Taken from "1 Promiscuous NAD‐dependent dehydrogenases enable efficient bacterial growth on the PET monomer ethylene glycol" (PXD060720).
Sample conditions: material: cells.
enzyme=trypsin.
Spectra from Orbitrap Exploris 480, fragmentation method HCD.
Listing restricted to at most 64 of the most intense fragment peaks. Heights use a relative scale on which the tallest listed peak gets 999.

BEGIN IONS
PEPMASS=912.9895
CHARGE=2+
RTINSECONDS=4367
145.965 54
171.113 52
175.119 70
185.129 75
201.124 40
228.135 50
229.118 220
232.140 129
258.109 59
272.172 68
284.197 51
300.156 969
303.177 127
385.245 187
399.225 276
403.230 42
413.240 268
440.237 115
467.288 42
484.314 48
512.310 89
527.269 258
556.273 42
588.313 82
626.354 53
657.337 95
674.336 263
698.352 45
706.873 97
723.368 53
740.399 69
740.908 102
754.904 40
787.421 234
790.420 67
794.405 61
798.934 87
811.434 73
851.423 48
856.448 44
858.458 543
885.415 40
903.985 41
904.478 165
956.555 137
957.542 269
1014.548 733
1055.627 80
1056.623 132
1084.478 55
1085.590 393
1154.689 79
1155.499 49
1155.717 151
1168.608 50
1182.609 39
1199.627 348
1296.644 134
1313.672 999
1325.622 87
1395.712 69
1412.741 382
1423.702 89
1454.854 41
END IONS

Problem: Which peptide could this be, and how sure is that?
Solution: IDALVNNAGVALFSHAGR (0.99)

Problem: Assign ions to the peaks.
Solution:
175.119: y1
232.140: y2
303.177: y3
440.237: y4
527.269: y5
674.336: y6
787.421: y7
858.458: y8
1014.548: y10
1085.590: y11
1199.627: y12
1313.672: y13
657.337: y13++
1412.741: y14
706.873: y14++
798.934: y16++
856.448: y17++
229.118: b2
300.156: b3
413.240: b4
512.310: b5
626.354: b6
740.399: b7
811.434: b8
1182.609: y12-NH3
1296.644: y13-NH3
1395.712: y14-NH3
754.904: y15-NH3++
790.420: y16-NH3++
723.368: b7-NH3
794.405: b8-NH3
851.423: b9-NH3
201.124: a2
385.245: a4
484.314: a5
903.985: precursor-H2O++
904.478: precursor-NH3++
171.113: VA internal
185.129: AL internal
228.135: AGV internal
284.197: ALV internal
399.225: DALV internal